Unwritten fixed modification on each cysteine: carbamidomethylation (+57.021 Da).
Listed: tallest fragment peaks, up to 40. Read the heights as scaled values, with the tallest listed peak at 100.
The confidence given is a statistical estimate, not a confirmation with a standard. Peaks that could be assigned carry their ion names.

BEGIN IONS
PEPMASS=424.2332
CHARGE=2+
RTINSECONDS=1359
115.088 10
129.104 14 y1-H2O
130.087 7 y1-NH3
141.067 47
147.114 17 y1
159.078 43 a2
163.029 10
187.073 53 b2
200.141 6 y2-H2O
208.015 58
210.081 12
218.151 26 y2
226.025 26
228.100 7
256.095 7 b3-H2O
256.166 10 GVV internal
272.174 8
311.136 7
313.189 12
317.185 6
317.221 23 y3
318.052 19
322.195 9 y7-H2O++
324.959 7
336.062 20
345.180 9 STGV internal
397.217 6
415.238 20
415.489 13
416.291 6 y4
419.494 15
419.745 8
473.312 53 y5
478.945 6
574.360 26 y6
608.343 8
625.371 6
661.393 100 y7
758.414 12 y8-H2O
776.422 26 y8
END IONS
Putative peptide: ADSTGVVAK
Confidence: 0.99
Modified residues: none; Elemental formula: C35H62N10O14; Calculated monoisotopic mass: 846.4447 Da; Bond coverage: 8 of 8; Order taken from the database: none

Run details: The biological source of the sample is Homo sapiens. Fragmentation type: HCD.